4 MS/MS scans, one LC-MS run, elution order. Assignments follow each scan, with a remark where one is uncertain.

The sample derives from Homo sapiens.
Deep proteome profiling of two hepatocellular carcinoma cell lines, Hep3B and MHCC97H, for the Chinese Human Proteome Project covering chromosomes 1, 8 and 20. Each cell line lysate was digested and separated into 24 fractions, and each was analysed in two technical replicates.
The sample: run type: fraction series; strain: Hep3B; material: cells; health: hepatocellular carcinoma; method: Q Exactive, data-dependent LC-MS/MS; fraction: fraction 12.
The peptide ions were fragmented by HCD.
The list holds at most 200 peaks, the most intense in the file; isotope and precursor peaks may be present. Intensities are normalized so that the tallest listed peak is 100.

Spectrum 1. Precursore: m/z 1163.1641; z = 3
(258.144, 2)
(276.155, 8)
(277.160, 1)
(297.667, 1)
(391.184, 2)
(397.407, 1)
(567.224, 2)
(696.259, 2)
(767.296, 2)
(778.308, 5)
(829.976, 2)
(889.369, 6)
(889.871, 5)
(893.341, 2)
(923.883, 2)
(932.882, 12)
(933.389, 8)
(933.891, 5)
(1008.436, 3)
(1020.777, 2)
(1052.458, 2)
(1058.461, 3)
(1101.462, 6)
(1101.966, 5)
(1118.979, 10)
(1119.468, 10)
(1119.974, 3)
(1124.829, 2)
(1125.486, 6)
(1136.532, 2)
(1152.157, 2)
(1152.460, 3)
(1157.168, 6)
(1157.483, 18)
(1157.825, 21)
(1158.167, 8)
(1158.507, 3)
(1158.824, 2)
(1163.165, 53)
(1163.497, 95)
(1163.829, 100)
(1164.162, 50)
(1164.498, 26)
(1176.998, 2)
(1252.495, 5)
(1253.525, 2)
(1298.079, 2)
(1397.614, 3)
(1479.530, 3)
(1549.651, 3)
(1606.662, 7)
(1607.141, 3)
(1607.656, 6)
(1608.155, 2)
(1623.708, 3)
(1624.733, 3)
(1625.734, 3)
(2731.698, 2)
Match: DAENHEAQLKN(deam)GSLDSPGKQDTEEDEEEDEK
P(correct): 0.90
From protein: Nuclear migration protein nudC (NUDC, Q9Y266)
Order not fixed by the main ion series: A2-H5, Q8-L9, G12-D15, P17-E24, E30-K31
Matched peaks: 258.144 -> y2-H2O, 276.155 -> y2, 277.160 -> y2 M+1, 391.184 -> y3, 567.224 -> b5, 696.259 -> b6, 767.296 -> b7, 778.308 -> y6, 889.369 -> y15 2+, 889.871 -> y15 2+ M+1, 893.341 -> y7, 923.883 -> y16-H2O 2+, 932.882 -> y16 2+, 933.389 -> y16 2+ M+1, 933.891 -> y16 2+ M+2, 1008.436 -> b9, 1118.979 -> y20 2+, 1124.829 -> y30 3+, 1136.532 -> b10, 1157.168 -> p-H2O 3+, 1157.483 -> p-NH3 3+, 1157.825 -> p-NH3 3+ M+1, 1158.167 -> p-NH3 3+ M+2, 1158.507 -> p-NH3 3+ M+3, 1163.165 -> p 3+, 1163.497 -> p 3+ M+1, 1163.829 -> p 3+ M+2, 1164.162 -> p 3+ M+3, 1298.079 -> b24 2+, 1606.662 -> b29 2+, 1623.708 -> b15

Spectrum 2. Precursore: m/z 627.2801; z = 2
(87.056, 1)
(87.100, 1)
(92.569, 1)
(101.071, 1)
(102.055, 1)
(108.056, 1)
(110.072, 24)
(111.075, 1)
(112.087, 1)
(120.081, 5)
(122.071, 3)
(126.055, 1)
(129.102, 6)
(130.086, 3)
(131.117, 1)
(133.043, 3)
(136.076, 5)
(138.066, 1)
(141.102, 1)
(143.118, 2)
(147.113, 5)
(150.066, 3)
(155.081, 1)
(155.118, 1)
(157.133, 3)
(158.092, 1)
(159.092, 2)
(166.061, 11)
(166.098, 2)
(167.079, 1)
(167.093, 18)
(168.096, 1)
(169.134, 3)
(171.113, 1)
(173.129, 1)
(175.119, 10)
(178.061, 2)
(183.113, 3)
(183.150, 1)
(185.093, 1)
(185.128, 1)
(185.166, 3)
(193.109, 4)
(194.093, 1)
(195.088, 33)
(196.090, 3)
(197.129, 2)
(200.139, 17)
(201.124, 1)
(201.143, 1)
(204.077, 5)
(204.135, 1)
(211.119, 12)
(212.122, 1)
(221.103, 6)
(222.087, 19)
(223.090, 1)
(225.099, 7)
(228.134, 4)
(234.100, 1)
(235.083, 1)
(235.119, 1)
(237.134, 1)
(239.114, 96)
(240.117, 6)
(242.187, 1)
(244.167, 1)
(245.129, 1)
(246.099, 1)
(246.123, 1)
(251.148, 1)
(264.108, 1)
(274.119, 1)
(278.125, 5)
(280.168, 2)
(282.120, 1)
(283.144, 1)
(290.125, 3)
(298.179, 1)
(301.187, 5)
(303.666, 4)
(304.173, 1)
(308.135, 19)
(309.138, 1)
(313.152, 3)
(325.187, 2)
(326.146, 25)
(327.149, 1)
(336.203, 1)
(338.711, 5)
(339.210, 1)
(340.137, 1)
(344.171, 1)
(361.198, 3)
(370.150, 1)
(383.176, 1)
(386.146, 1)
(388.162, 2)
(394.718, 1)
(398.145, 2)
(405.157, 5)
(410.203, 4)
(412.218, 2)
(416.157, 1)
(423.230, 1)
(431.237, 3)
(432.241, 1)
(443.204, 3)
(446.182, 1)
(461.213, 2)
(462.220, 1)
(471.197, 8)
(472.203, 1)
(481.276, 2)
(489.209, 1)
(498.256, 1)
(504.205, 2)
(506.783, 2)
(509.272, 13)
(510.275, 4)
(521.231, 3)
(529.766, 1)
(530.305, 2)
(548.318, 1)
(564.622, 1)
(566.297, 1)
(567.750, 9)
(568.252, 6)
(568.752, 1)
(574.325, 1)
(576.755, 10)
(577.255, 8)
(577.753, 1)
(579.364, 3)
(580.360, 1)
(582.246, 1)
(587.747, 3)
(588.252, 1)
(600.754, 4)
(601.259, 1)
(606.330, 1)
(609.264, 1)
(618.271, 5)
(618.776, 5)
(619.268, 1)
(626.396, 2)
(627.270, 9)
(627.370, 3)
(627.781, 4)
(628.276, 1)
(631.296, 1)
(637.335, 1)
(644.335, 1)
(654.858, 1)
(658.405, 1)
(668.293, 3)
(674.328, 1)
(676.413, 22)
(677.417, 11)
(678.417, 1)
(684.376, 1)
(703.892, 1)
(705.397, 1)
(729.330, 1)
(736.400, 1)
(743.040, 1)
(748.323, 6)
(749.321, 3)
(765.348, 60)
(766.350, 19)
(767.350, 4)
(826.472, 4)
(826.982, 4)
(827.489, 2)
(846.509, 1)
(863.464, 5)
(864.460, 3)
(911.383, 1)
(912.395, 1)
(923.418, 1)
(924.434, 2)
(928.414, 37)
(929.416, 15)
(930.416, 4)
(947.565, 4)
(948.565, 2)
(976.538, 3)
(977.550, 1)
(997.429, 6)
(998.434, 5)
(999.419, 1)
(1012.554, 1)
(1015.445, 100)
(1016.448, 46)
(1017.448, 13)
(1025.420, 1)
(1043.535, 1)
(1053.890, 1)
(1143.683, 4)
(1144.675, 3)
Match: THSYPFC(cam)WR
P(correct): 0.99
From protein: Isoleucine--tRNA ligase, cytoplasmic (IARS1, P41252)
Order not fixed by the main ion series: none
Matched peaks: 110.072 -> immonium H, 111.075 -> immonium H M+1, 112.087 -> immonium R-NH3, 120.081 -> immonium F, 133.043 -> immonium C(cam), 136.076 -> immonium Y, 158.092 -> y1-NH3, 159.092 -> immonium W, 175.119 -> y1, 211.119 -> a2, 212.122 -> a2 M+1, 221.103 -> b2-H2O, 225.099 -> int HS, 239.114 -> b2, 240.117 -> b2 M+1, 245.129 -> int PF, 308.135 -> b3-H2O, 309.138 -> b3-H2O M+1, 326.146 -> b3, 327.149 -> b3 M+1, 344.171 -> y2-NH3, 361.198 -> y2, 370.150 -> int HSY-H2O, 383.176 -> y5 2+, 388.162 -> int HSY, 405.157 -> int PFC(cam), 461.213 -> a4, 462.220 -> a4 M+1, 471.197 -> b4-H2O, 472.203 -> b4-H2O M+1, 489.209 -> b4, 504.205 -> y3-NH3, 521.231 -> y3, 567.750 -> y8-H2O 2+, 568.252 -> y8-H2O 2+ M+1, 568.752 -> y8-H2O 2+ M+2, 576.755 -> y8 2+, 577.255 -> y8 2+ M+1, 577.753 -> y8 2+ M+2, 618.271 -> p-H2O 2+, 618.776 -> p-H2O 2+ M+1, 668.293 -> y4, 748.323 -> y5-NH3, 749.321 -> y5-NH3 M+1, 765.348 -> y5, 766.350 -> y5 M+1, 767.350 -> y5 M+2, 911.383 -> y6-NH3, 928.414 -> y6, 929.416 -> y6 M+1, 930.416 -> y6 M+2, 997.429 -> y7-H2O, 998.434 -> y7-H2O M+1, 1015.445 -> y7, 1016.448 -> y7 M+1, 1017.448 -> y7 M+2

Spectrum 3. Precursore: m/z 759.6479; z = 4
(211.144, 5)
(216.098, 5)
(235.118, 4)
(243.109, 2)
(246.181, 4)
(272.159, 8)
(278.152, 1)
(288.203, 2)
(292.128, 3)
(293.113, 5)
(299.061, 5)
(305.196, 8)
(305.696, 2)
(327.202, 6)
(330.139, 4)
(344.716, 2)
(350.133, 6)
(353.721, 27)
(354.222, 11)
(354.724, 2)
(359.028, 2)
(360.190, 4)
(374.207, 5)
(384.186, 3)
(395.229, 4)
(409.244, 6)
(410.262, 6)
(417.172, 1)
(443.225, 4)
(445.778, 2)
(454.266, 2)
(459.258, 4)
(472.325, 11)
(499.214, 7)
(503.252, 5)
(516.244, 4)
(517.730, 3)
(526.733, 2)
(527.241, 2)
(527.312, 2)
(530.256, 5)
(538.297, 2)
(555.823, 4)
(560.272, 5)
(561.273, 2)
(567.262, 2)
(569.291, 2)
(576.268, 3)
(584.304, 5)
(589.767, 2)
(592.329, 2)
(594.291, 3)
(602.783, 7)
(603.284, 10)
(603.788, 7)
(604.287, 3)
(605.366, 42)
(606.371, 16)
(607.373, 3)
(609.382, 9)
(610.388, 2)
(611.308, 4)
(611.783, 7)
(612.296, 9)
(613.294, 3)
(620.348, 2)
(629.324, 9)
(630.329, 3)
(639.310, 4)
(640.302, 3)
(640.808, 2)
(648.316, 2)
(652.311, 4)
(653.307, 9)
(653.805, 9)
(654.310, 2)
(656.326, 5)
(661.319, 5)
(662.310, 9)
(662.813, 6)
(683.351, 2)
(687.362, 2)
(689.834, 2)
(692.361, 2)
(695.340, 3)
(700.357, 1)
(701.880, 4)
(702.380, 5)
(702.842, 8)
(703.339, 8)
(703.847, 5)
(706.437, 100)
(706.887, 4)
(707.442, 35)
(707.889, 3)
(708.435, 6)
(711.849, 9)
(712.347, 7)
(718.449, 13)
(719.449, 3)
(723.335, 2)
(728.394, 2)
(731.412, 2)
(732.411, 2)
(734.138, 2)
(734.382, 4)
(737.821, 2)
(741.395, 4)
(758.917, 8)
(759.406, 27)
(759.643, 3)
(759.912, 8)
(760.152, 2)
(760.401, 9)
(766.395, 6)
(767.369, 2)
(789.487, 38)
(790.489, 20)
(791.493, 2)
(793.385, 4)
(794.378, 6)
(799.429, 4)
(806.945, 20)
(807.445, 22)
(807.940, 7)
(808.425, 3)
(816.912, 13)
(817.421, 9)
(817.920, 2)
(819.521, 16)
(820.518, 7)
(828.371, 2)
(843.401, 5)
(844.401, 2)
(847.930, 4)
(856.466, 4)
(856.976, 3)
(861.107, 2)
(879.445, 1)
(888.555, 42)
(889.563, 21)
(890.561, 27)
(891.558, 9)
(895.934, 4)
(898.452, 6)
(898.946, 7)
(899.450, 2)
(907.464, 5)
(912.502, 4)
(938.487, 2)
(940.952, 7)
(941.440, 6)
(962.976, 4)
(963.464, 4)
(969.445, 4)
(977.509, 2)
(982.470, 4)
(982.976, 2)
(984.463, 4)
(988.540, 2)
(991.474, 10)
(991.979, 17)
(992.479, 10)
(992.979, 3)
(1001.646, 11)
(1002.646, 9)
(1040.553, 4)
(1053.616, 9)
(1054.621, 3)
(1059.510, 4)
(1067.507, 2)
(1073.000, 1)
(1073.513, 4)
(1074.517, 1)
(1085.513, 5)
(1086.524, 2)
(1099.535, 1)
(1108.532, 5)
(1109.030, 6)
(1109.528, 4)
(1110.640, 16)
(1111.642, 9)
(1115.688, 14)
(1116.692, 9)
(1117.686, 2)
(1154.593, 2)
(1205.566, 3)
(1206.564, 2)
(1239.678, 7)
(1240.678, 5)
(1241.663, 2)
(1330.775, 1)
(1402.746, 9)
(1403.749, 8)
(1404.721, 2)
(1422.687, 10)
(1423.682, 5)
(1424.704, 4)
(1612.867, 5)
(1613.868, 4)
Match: (ac)-GIVMDSGDGVTHIVPIYEGYALPHAILR
P(correct): 0.90
From protein: Beta-actin-like protein 2 (ACTBL2, Q562R1)
Order not fixed by the main ion series: G1-M4, D5-I13, P15-I16, A25-I26, L27-R28
Matched peaks: 288.203 -> y2, 292.128 -> int GYA, 305.196 -> y5 2+, 305.696 -> y5 2+ M+1, 350.133 -> int YEG, 353.721 -> y6 2+, 354.222 -> y6 2+ M+1, 354.724 -> y6 2+ M+2, 374.207 -> int PIY, 410.262 -> y7 2+, 443.225 -> b4, 445.778 -> y8 2+, 472.325 -> y4, 503.252 -> int PIYE, 527.312 -> y9 2+, 538.297 -> y14 3+, 555.823 -> y10 2+, 560.272 -> int PIYEG, 561.273 -> int PIYEG M+1, 609.382 -> y5, 610.388 -> y5 M+1, 620.348 -> y11 2+, 701.880 -> y12 2+, 702.380 -> y12 2+ M+1, 706.437 -> y6, 707.442 -> y6 M+1, 723.335 -> int PIYEGY, 759.643 -> p 4+, 806.945 -> y14 2+, 807.445 -> y14 2+ M+1, 807.940 -> y14 2+ M+2, 819.521 -> y7, 820.518 -> y7 M+1, 856.466 -> y15 2+, 890.561 -> y8, 891.558 -> y8 M+1, 898.946 -> b17 2+, 899.450 -> b17 2+ M+1, 963.464 -> b18 2+, 991.979 -> b19 2+, 992.479 -> b19 2+ M+1, 992.979 -> b19 2+ M+2, 1053.616 -> y9, 1054.621 -> y9 M+1, 1073.513 -> b20 2+, 1110.640 -> y10, 1111.642 -> y10 M+1, 1239.678 -> y11, 1240.678 -> y11 M+1, 1402.746 -> y12, 1403.749 -> y12 M+1, 1612.867 -> y14, 1613.868 -> y14 M+1

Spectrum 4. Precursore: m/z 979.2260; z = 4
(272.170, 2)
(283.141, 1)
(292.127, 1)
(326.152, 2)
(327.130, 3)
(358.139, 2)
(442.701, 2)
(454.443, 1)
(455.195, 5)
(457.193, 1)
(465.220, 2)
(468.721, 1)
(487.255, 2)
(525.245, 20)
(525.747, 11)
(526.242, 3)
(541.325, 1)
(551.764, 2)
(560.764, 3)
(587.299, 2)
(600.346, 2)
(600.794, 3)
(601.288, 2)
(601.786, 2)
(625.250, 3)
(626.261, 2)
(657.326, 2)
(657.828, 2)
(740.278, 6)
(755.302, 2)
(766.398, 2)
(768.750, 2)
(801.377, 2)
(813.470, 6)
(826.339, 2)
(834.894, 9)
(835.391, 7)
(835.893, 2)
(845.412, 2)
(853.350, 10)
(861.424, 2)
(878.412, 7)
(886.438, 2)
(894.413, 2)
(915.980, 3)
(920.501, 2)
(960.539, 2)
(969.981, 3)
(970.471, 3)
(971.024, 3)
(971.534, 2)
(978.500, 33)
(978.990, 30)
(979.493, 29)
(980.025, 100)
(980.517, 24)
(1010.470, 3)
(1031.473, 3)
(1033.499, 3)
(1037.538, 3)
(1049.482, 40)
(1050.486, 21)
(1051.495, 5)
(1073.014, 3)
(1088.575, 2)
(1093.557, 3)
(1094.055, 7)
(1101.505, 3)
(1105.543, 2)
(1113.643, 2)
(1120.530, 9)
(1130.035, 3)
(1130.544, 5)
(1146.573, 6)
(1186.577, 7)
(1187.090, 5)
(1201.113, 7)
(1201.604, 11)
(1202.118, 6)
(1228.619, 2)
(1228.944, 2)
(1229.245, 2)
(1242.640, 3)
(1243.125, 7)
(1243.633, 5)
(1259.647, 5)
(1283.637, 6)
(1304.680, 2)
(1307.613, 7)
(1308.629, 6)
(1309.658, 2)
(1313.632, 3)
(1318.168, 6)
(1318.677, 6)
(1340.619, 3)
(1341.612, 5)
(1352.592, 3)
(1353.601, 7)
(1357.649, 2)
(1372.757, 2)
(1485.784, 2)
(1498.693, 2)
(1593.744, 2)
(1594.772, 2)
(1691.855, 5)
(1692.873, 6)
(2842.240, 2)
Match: NDPPMEAAGFTAQVIILN(deam)HPGQISAGYAPVLDC(cam)HTAH
P(correct): 0.45
Competing matches: NDPPMEAAGFTAQVIILNHPGQISAGYAPVLDC(cam)HTAH at M+1 (prob. 0.30); NDPPMEAAGFTAQVIILNHPGQ(deam)ISAGYAPVLDC(cam)HTAH (prob. 0.15)
From protein: Elongation factor 1-alpha 1 (EEF1A1, P68104)
Matched peaks for the first candidate: 283.141 -> int PGQ, 292.127 -> int AGY, 326.152 -> int PPM, 327.130 -> b3, 455.195 -> int PPME, 465.220 -> y4, 525.245 -> y9 2+, 525.747 -> y9 2+ M+1, 551.764 -> y10-H2O 2+, 560.764 -> y10 2+, 625.250 -> y5, 740.278 -> y6, 755.302 -> b7, 826.339 -> b8, 1031.473 -> y9-H2O, 1049.482 -> y9, 1050.486 -> y9 M+1, 1051.495 -> y9 M+2, 1120.530 -> y10, 1130.035 -> y21 2+, 1130.544 -> y21 2+ M+1, 1186.577 -> y22 2+, 1243.125 -> y23 2+, 1243.633 -> y23 2+ M+1, 1283.637 -> y24-H2O 2+, 1593.744 -> y15-H2O
Looks chimeric with: KETDLLILFKDDYFAK (2+), giving 587.299 -> b5, 813.470 -> b7, 1033.499 -> y8, 1372.757 -> y11